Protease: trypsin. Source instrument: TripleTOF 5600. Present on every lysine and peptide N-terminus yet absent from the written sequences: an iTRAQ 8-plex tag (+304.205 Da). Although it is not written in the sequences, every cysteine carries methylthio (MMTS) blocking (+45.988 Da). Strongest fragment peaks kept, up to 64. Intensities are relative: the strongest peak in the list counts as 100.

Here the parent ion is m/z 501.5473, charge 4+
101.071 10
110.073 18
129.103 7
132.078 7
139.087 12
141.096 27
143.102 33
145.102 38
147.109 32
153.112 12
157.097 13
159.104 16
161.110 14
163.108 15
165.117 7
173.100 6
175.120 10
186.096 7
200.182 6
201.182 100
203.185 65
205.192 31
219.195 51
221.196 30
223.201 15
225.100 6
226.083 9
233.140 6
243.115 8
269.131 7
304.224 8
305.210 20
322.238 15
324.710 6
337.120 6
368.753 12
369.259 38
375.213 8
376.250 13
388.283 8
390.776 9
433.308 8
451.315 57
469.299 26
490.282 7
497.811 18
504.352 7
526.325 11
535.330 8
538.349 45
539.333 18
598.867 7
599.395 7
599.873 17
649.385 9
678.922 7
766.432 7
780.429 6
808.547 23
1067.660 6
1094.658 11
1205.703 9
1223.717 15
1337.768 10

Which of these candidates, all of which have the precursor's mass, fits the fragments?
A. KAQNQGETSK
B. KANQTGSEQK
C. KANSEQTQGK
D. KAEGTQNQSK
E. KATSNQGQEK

D. The counts of b and y ions that match are 4 for A, 3 for B, 3 for C, 8 for D and 3 for E.

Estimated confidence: 99%
Peaks accounted for:
| m/z | ion |
|---|---|
| 101.071 | imm Q |
| 305.210 | tag ion |
| 369.259 | b1(2+) |
| 433.308 | y1-18 |
| 451.315 | y1 |
| 469.299 | b3(2+) |
| 497.811 | b4(2+) |
| 538.349 | y2 |
| 539.333 | b5-18(2+) |
| 649.385 | y3-17 |
| 808.547 | b2 |
| 1205.703 | b6-18 |
| 1223.717 | b6 |
| 1337.768 | b7 |